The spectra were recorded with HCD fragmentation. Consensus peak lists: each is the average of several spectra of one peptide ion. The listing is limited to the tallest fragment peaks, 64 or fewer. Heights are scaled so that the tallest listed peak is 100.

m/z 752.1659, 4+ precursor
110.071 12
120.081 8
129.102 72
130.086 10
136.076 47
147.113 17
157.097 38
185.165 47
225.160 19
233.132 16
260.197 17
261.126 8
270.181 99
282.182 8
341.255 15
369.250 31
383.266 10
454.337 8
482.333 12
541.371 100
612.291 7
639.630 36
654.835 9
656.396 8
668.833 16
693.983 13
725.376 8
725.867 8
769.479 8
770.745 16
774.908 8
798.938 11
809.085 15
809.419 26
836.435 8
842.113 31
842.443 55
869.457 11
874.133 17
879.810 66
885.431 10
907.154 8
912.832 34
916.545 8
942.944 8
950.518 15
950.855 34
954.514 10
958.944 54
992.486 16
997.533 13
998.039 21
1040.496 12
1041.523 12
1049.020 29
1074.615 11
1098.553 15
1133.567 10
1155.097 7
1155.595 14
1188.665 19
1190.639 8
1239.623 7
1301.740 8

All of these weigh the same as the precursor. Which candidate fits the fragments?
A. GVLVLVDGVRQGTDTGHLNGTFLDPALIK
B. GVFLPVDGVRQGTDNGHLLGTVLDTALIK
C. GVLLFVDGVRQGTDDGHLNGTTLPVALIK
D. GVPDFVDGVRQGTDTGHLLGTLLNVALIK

Answer: A

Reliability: 0.99
Ions assigned:
y5: 541.371
b3: 270.181
a2: 129.102
y25^3: 879.810
y24^3 13C: 842.443
b2: 157.097
y27^3 13C: 950.855
y26^3: 912.832
y24^3: 842.113
b4: 369.250
y23^3 13C: 809.419
y11: 1188.665
y1: 147.113
y2: 260.197
y22^3: 770.745
y27^3: 950.518
y23^3: 809.085
a4: 341.255
y22^2: 1155.595
b5: 482.333
imm(H): 110.071
y15^2: 798.938
y10: 1074.615
y1-NH3: 130.086
imm(F): 120.081
y12: 1301.740
y6: 656.396
a5: 454.337
internal-PAL: 282.182
y8: 916.545
y7: 769.479